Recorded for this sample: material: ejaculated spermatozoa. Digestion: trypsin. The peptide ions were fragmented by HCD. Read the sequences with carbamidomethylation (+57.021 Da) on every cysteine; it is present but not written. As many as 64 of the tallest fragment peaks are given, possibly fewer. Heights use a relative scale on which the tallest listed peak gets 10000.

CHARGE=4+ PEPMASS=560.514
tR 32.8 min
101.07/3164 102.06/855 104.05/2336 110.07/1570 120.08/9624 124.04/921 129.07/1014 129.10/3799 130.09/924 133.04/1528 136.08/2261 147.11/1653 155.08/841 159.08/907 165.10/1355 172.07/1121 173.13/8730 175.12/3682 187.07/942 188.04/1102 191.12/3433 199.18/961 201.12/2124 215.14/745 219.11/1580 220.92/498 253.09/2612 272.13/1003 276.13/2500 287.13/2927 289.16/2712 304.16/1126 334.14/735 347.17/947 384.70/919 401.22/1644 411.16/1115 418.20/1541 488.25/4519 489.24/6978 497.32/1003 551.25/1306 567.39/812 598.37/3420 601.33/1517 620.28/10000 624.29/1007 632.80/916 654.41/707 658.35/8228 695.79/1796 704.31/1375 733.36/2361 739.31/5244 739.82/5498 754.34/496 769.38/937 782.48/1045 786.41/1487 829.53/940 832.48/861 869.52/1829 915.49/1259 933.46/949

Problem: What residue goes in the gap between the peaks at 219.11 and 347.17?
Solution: Taking the difference yields 128.06, in agreement with glutamine (Q), residue mass 128.06.

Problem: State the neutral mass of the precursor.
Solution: 2238.027 Da [(m/z − 1.00728) × 4].

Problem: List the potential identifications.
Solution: AFQYHSKEQQCVIMAENR
Assignment confidence: 99%
Alternative assignments: none

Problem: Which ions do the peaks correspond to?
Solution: 175.12 y1 | 289.16 y2 | 418.20 y3 | 489.24 y4 | 620.28 y5 | 733.36 y6 | 219.11 b2 | 347.17 b3 | 624.29 b10²⁺ | 704.31 b11²⁺ | 272.13 y2-NH3 | 551.25 b9-H2O²⁺ | 695.79 b11-NH3²⁺ | 191.12 a2 | 101.07 imm Q | 102.06 imm E | 104.05 imm M | 110.07 imm H | 120.08 imm F | 133.04 imm C(cam) | 136.08 imm Y

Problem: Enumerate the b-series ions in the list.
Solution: b2, b3, b10 and b11.

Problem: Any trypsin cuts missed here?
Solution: Yes: after K7 (1 in all).

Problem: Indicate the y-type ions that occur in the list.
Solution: y1, y2, y3, y4, y5 and y6.